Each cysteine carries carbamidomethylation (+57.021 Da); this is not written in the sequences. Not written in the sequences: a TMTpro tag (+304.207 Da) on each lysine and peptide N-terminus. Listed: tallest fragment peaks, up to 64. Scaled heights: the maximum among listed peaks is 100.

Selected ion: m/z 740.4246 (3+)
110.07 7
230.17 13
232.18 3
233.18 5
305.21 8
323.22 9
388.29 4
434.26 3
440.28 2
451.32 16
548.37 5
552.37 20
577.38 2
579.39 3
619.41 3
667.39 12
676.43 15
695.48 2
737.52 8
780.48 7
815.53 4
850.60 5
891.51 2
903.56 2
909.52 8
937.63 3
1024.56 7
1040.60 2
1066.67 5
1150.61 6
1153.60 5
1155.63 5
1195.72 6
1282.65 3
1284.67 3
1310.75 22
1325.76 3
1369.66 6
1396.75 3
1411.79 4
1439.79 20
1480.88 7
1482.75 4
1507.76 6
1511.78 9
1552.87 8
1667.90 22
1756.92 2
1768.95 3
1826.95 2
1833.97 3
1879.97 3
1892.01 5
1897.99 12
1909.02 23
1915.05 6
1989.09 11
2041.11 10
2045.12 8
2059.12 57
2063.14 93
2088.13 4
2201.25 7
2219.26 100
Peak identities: 305.21 [tag ion] | 451.32 [y1] | 552.37 [y2] | 667.39 [y3] | 737.52 [b1] | 780.48 [y4] | 850.60 [b2] | 891.51 [y5-H2O] | 909.52 [y5] | 937.63 [b3] | 1024.56 [y6] | 1066.67 [b4] | 1195.72 [b5] | 1310.75 [b6] | 1369.66 [y9] | 1411.79 [a7] | 1439.79 [b7] | 1482.75 [y10] | 1552.87 [b8] | 1667.90 [b9] | 1768.95 [b10] | 2219.26 [precursor]
Likeliest peptide: KISEEDELDTK
Match confidence: confident
Other contenders: none
Modifications: only the fixed ones
Calculated monoisotopic mass: 2218.2514 Da
Mass error: +0.2 ppm
Intensity explained: 44%
Backbone bonds with an ion: 10 of 10
Protein match: Astrocytic phosphoprotein PEA-15 (Pea15, Q5U318)
Location: 88-98
Taxon: Rattus norvegicus
Precursor neutral mass: 2218.252 Da
Termini: one end was not made by the enzyme
Stretches of unproven order: none

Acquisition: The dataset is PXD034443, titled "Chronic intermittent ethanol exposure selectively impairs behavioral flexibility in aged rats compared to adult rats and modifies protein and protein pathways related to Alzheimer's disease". Sample species: Rattus norvegicus. The sample: material: hippocampus; time: young adult (8 weeks old at start); tmt mix: ethanol gavage and water gavage rats; fraction: 21. For digestion, trypsin was used. Measurements were performed with Q Exactive HF as the instrument.